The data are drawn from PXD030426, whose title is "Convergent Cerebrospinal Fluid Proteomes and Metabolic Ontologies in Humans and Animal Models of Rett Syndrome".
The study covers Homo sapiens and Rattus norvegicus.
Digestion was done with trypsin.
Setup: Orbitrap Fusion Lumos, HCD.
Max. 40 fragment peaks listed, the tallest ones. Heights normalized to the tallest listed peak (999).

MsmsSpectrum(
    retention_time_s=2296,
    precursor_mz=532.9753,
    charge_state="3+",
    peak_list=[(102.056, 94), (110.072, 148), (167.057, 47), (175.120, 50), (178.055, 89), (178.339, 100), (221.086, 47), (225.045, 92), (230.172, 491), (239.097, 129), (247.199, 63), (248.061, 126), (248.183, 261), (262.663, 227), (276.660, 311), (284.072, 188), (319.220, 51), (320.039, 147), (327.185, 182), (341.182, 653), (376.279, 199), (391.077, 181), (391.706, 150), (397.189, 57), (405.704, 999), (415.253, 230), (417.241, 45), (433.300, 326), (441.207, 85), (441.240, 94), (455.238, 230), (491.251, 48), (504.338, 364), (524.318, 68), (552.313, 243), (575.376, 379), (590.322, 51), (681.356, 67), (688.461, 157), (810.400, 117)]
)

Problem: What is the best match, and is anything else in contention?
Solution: {"[+229.1629]-ANHEEVLAAGK[+229.1629]": "99%"}

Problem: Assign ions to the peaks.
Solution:
405.704: b5^2+
341.182: b4^2+
230.172: tag ion
575.376: y4
504.338: y3
433.300: y2
276.660: b3^2+
552.313: b3
455.238: b6^2+
415.253: b2
376.279: y1
688.461: y5
110.072: imm(H)
810.400: b5
102.056: imm(E)
524.318: a3
681.356: b4
397.189: b5-NH3^2+

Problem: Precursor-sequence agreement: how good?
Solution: The calculated m/z equals 532.9752; accordingly, the error equals +0.2 ppm.